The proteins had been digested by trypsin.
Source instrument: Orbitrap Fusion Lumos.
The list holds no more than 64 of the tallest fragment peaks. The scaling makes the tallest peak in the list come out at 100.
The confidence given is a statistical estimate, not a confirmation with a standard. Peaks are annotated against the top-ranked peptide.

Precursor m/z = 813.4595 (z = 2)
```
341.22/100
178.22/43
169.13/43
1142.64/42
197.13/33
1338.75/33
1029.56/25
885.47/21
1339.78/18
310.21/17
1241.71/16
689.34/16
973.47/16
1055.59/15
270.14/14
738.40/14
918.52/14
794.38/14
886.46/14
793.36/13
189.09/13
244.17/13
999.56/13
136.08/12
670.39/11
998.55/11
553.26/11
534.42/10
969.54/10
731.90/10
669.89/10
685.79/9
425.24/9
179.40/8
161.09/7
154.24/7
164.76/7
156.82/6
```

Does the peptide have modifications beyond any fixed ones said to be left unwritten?
None to report.

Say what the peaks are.
244.17	y2
341.22	y3
1029.56	y9
1142.64	y10
1241.71	y11
669.89	y12++
189.09	b2
270.14	b3-H2O
161.09	a2
310.21	internal PVL
425.24	internal PVLD
670.39	y12++ isotope

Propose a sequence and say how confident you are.
TSVPVLDAELFIPPK
Est. probability: 0.99

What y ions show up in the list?
y2, y3, y9, y10, y11 and y12.

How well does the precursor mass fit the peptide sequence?
With a calculated m/z of 813.4611, the error comes to -1.9 ppm.